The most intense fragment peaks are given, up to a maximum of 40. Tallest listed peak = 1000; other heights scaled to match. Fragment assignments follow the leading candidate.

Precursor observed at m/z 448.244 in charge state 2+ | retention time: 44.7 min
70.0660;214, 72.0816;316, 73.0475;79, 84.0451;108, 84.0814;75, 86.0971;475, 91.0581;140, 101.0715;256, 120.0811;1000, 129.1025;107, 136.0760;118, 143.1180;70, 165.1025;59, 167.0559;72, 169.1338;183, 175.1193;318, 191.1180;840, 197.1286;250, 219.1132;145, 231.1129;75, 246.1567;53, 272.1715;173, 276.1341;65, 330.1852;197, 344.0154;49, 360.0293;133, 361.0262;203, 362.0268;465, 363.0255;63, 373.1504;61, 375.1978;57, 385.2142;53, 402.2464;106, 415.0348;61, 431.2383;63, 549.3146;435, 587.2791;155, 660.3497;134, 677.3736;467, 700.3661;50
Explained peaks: 84.0451 imm Q-NH3 | 86.0971 imm L/I | 101.0715 imm Q | 120.0811 imm F | 175.1193 y1 | 191.1180 a2 | 219.1132 b2 | 276.1341 int FQ | 402.2464 y3 | 549.3146 y4 | 660.3497 y5-NH3 | 677.3736 y5
Suggested sequence: AFQFNLR (near certain, 99%)
Molecular formula: C42H62N12O10
Calculated mass: 894.4712 Da
Backbone bonds with an ion: 4 of 6
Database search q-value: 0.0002
Neutral mass: 894.473 Da
Stretches of unproven order: A1-F2, N5-L6

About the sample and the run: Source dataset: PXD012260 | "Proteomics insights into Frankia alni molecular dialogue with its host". The sample is from Frankia alni ACN14a. Sample details: strain: ACN14a. Enzymatic digestion was performed using trypsin. Source instrument: Q Exactive.